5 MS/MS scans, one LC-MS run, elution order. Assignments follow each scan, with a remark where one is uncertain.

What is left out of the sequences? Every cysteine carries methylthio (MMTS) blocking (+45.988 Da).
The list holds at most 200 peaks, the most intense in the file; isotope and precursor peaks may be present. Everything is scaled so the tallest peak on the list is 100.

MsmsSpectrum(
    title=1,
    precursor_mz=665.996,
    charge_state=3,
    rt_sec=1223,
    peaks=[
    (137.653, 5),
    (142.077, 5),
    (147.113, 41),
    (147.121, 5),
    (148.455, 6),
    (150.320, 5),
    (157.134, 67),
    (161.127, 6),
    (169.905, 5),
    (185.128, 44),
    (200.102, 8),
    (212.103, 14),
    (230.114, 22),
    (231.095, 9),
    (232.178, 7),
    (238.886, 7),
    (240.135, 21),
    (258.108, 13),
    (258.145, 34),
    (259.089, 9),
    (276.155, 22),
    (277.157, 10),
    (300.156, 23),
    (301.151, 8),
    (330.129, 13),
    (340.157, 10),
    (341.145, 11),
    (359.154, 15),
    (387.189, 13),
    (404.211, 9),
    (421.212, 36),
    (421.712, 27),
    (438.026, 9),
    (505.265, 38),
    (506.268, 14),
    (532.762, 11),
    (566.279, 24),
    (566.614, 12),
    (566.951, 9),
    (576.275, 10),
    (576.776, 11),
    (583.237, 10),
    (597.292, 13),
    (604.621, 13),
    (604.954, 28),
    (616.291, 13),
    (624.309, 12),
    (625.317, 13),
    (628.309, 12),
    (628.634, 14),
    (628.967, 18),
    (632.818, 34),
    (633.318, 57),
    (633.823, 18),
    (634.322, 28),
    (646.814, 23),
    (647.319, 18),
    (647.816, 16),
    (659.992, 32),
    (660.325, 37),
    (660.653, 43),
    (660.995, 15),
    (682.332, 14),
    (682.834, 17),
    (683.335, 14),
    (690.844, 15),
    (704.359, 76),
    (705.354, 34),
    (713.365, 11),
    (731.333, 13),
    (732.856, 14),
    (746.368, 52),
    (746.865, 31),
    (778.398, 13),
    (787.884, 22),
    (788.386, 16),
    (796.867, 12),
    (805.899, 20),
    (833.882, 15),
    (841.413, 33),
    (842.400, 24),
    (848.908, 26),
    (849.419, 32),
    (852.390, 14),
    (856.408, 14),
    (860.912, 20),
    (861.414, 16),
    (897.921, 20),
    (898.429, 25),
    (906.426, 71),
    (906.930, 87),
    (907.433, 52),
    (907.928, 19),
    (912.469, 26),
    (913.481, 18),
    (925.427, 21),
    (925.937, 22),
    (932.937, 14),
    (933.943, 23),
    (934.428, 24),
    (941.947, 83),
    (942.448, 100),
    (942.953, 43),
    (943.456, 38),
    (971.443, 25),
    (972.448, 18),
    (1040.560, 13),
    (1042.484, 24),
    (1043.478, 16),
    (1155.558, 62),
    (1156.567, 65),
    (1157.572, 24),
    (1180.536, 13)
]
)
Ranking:
1. LADELRAE[Methyl]QDHAQTQEK	35%
2. LADE[Methyl]LRAEQDHAQTQEK	35%
3. LADELR[Methyl]AEQDHAQTQEK	10%
4. none of these	20%
Neutral mass: 1994.966 Da
Peak identities (top candidate): 147.113 y1+, 157.134 a2+, 185.128 b2+, 200.102 internal AQ, 212.103 internal QT-H2O, 230.114 internal QT, 258.108 internal QE, 258.145 y2-H2O+, 276.155 y2+, 300.156 b3+, 301.151 internal AQT, 341.145 internal TQE-H2O, 359.154 internal TQE, 387.189 y3-NH3+, 404.211 y3+, 421.212 y7++, 421.712 y7++ 13C, 505.265 y4+, 506.268 y4+ 13C, 566.279 y14+++, 566.614 y14+++ 13C, 566.951 y14+++ 13C2, 604.621 y15+++, 604.954 y15+++ 13C, 616.291 y5-NH3+, 633.318 y5+, 634.322 y5+ 13C, 646.814 b11++, 647.319 b11++ 13C, 647.816 b11++ 13C2, 659.992 precursor-H2O+++, 660.325 precursor-H2O+++ 13C, 660.653 precursor-H2O+++ 13C2, 682.332 b12++, 682.834 b12++ 13C, 683.335 b12++ 13C2, 704.359 y6+, 746.368 b13++, 746.865 b13++ 13C, 787.884 b14-H2O++, 788.386 b14-H2O++ 13C, 841.413 y7+, 848.908 y14++, 852.390 b15-NH3++, 860.912 b15++, 861.414 b15++ 13C, 897.921 y15-NH3++, 898.429 y15-NH3++ 13C, 906.426 y15++, 906.930 y15++ 13C, 907.433 y15++ 13C2, 907.928 y15++ 13C3, 912.469 b8+, 925.427 b16++, 925.937 b16++ 13C, 932.937 y16-H2O++, 941.947 y16++, 942.448 y16++ 13C, 942.953 y16++ 13C2, 943.456 y16++ 13C3, 1155.558 b10+, 1156.567 b10+ 13C, 1157.572 b10+ 13C2

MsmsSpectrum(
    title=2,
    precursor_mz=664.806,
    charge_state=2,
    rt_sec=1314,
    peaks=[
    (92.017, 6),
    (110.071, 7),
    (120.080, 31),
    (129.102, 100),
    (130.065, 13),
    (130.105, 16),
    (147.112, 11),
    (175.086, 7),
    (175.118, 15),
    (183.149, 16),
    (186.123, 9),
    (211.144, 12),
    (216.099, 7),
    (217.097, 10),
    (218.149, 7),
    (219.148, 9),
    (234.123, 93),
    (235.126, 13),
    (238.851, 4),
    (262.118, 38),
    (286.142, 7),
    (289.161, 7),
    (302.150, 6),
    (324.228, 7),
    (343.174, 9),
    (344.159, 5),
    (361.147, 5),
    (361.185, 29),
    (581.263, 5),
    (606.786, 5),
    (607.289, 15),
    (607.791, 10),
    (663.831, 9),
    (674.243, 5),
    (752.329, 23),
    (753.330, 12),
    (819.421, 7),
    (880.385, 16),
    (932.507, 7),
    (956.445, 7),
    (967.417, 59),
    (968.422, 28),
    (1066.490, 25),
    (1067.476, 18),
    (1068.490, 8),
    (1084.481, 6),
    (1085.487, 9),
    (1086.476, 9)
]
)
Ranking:
1. NFVSQGNYENR with an M+1 precursor	99%
Bonds covered: 7 of 10 | Neutral mass: 1327.597 Da (M+1 peak)
Peak identities: 120.080 immonium F, 175.118 y1+, 216.099 internal SQ, 234.123 a2+, 235.126 a2+ 13C, 262.118 b2+, 289.161 y2+, 343.174 b3-H2O+, 344.159 b3-NH3+, 361.185 b3+, 581.263 y4+, 752.329 y6+, 753.330 y6+ 13C, 880.385 y7+, 967.417 y8+, 968.422 y8+ 13C, 1066.490 y9+

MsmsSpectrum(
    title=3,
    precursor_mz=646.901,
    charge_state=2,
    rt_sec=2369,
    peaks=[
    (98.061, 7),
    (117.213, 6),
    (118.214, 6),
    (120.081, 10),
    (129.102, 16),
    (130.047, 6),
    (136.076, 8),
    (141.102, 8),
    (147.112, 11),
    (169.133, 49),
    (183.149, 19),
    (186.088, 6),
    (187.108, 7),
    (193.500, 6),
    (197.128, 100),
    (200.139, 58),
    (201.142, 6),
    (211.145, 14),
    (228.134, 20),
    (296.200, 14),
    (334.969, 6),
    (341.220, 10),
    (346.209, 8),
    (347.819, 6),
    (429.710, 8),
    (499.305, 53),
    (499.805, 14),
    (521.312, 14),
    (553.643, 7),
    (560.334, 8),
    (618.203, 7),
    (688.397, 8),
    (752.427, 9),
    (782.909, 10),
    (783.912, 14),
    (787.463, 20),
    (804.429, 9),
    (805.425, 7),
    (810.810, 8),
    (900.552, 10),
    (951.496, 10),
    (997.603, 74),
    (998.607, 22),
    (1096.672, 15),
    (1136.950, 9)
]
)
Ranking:
1. VPVPVVQTQVVK	75%
2. none of these	25%
Neutral mass: 1291.787 Da
Peak identities: 129.102 y1-H2O+, 147.112 y1+, 169.133 a2+, 197.128 b2+, 200.139 internal VQ-CO, 201.142 internal VQ-CO 13C, 228.134 internal VQ, 296.200 b3+, 499.305 y9++, 499.805 y9++ 13C, 900.552 y8+, 997.603 y9+, 998.607 y9+ 13C, 1096.672 y10+

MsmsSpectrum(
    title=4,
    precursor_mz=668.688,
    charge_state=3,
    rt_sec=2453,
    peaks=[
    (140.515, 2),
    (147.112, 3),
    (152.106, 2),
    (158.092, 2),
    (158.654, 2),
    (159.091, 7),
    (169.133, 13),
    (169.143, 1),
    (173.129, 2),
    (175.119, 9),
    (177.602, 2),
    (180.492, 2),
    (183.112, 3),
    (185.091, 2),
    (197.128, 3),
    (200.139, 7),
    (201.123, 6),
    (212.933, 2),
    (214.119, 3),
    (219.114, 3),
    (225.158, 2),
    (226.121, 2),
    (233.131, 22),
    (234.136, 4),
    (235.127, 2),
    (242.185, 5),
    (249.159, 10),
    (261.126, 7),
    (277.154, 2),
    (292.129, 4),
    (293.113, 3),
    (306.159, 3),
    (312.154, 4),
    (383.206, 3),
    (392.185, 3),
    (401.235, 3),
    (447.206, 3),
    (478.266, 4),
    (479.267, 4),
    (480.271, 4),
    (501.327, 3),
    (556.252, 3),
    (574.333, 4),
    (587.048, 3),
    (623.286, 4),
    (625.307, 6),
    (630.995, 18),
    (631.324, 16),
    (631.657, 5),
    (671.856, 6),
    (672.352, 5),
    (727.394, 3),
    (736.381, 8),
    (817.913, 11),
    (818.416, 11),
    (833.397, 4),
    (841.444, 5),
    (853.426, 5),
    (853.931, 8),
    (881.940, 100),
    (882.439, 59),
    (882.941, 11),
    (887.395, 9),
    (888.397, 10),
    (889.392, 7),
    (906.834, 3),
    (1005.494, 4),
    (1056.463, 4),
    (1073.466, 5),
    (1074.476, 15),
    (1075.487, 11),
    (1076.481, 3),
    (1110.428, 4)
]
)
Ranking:
1. LKGAYEE[Methyl]AQEQLEAVRR	10%
2. LKGAYEEAQE[Methyl]QLEAVRR	10%
3. LKGAYEEAQEQLE[Methyl]AVRR	10%
4. none of these	70%
Neutral mass: 2003.042 Da
Peak identities (top candidate): 158.092 y1-NH3+, 175.119 y1+, 225.158 b2-NH3+, 242.185 b2+, 292.129 internal GAY, 501.327 y4+, 630.995 y16+++, 631.324 y16+++ 13C, 631.657 y16+++ 13C2, 671.856 y11++, 672.352 y11++ 13C, 736.381 y12++, 817.913 y13++, 818.416 y13++ 13C, 853.426 y14++, 853.931 y14++ 13C, 881.940 y15++, 882.439 y15++ 13C, 882.941 y15++ 13C2

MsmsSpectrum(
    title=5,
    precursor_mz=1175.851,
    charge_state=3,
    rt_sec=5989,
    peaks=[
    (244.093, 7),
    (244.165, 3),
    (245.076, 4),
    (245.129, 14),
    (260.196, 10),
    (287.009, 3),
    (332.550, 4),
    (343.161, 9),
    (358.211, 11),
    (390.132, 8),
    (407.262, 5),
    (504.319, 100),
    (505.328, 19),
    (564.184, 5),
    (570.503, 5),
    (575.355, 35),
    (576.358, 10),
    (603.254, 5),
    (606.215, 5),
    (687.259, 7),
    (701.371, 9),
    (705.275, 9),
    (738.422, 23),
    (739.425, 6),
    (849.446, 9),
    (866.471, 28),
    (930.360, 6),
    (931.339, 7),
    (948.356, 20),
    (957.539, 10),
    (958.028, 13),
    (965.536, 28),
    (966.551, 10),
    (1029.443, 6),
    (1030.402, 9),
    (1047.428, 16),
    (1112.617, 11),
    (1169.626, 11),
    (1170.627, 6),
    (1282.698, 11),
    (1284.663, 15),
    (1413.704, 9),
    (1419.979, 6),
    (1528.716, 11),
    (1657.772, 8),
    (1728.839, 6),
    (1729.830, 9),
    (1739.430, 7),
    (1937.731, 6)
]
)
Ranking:
1. M[Oxidation]EESEVNEVLQDCLDAEDEDGFVQYAPFLK with an M+1 precursor	85%
2. none of these	15%
Bonds covered: 14 of 29 | Neutral mass: 3524.531 Da (M+1 peak)
Peak identities: 244.093 internal NE, 245.076 internal ED, 245.129 internal PF, 260.196 y2+, 343.161 internal EVN, 358.211 internal PFL, 407.262 y3+, 504.319 y4+, 575.355 y5+, 576.358 y5+ 13C, 738.422 y6+, 739.425 y6+ 13C, 849.446 y7-NH3+, 866.471 y7+, 965.536 y8+, 1112.617 y9+, 1169.626 y10+, 1170.627 y10+ 13C, 1284.663 y11+, 1413.704 y12+, 1528.716 y13+, 1657.772 y14+, 1728.839 y15+, 1729.830 y15+ 13C

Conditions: Sample source (organism): Diaphorina citri. The digestion used trypsin. Measurements were performed with Q Exactive as the instrument.